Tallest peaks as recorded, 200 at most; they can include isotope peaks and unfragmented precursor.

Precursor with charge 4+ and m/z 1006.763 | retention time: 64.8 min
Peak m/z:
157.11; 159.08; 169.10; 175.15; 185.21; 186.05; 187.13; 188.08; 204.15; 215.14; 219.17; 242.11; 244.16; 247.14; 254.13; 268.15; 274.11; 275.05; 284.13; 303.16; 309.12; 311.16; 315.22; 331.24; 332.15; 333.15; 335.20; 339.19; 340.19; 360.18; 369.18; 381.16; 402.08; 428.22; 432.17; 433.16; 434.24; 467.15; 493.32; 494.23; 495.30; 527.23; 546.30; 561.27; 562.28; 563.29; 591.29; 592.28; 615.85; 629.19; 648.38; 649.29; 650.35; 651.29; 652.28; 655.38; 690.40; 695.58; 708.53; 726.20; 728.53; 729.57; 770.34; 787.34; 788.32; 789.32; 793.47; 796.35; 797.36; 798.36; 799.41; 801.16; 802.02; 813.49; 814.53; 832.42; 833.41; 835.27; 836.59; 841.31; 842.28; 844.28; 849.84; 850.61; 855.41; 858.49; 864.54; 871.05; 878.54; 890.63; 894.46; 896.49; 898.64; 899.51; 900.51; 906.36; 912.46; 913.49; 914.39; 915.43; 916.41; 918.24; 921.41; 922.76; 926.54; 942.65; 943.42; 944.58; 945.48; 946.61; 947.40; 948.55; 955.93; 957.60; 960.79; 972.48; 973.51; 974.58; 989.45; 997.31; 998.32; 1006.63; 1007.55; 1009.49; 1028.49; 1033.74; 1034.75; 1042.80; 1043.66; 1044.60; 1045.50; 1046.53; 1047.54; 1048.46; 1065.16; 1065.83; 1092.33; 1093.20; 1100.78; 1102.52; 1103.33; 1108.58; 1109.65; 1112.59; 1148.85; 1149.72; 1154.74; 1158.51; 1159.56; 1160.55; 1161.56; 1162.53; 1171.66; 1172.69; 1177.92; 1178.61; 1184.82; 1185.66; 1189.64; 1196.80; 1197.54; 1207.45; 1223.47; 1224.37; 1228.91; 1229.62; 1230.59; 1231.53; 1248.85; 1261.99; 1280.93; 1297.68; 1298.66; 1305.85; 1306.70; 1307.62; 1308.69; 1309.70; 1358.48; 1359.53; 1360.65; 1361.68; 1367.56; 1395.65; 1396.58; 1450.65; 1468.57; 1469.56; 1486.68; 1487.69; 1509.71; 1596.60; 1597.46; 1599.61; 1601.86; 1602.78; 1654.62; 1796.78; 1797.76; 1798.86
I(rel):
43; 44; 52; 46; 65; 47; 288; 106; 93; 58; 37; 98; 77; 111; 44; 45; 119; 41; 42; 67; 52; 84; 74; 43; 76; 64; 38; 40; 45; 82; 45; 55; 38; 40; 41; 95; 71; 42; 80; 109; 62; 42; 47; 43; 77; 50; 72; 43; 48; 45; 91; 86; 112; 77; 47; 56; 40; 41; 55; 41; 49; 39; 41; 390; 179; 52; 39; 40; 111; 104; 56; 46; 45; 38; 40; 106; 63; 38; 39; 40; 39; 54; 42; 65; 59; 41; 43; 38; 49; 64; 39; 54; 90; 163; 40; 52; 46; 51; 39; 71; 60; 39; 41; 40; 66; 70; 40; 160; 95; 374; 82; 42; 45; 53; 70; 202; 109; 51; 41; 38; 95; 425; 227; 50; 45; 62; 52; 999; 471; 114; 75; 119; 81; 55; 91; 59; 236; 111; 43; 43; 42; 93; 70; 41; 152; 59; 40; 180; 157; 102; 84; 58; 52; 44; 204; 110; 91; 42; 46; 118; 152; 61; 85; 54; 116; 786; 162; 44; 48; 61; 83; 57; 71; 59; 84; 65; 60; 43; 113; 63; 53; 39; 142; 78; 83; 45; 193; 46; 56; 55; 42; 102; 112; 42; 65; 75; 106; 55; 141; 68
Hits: {"LAGPPGPELPVAGEKNEALVPVNSSLQEAWGKPEEEQ[Deamidated]R": 0.30, "LAGPPGPELPVAGEKNEALVPVN[Deamidated]SSLQEAWGKPEEEQR": 0.25, "LAGPPGPELPVAGEKN[Deamidated]EALVPVNSSLQEAWGKPEEEQR": 0.15, "LAGPPGPELPVAGEKNEALVPVNSSLQ[Deamidated]EAWGKPEEEQR": 0.05, "another sequence or form": 0.25}
Positional isomers that this scan does not fully resolve.
Fragment assignments for the leading candidate: y1 175.15, y3 433.16, y4 562.28, y18^2+ 1042.80, y21^2+ 1184.82, y29^3+ 1065.16, y34^3+ 1229.62, y36^3+ 1280.93, b2 185.21, b3 242.11, b4 339.19, b6 493.32, b9 832.42, b11 1028.49, y7-17 899.51, a4 311.16, imm. W 159.08, b9 13C 833.41, y7-17 13C 900.51

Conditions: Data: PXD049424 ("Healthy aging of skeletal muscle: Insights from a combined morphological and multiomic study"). The analysed material came from Homo sapiens. The sample: material: skeletal muscle biopsy; clinical group: healthy (no neuromuscular disorder); extract: whole tissue protein lysate, tryptic digest. The digest was prepared with trypsin. Instrument: Orbitrap Fusion Lumos, HCD. Low-resolution MS/MS; allow 0.5 m/z on fragment masses.